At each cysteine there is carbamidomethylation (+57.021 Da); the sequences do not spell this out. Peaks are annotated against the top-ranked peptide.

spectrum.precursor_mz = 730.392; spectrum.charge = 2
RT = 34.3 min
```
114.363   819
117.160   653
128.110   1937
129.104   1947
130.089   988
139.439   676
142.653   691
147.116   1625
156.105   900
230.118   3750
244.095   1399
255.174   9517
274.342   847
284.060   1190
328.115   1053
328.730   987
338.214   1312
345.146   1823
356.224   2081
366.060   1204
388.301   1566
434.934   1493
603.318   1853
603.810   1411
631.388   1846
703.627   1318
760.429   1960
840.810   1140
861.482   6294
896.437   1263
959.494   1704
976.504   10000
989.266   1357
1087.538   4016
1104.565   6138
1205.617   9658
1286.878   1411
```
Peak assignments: {"147.116": "y1 +K", "388.301": "y3 +LK", "631.388": "y5 +NE", "760.429": "y6 +E", "861.482": "y7 +T", "976.504": "y8 +D", "1104.565": "y9 +Q", "1205.617": "y10 +T", "603.318": "y10^2", "156.105": "b1 +(ac)-L", "255.174": "b2 +V", "356.224": "b3 +T", "129.104": "y1-H2O", "130.089": "y1-NH3", "959.494": "y8-NH3", "1087.538": "y9-NH3", "338.214": "b3-H2O", "128.110": "a1", "230.118": "internal TQ", "244.095": "internal QD", "345.146": "internal TQD"}
Ranking:
- (ac)-LVTQDTENELKK, probability 0.99
Calculated monoisotopic mass: 1458.7566 Da; Share of listed intensity explained: 81%; Bonds covered: 9 of 11; Precursor neutral mass: 1458.769 Da

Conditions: This sample is of Homo sapiens origin. Enzyme used for proteolysis: trypsin. Fragment ions were generated by HCD.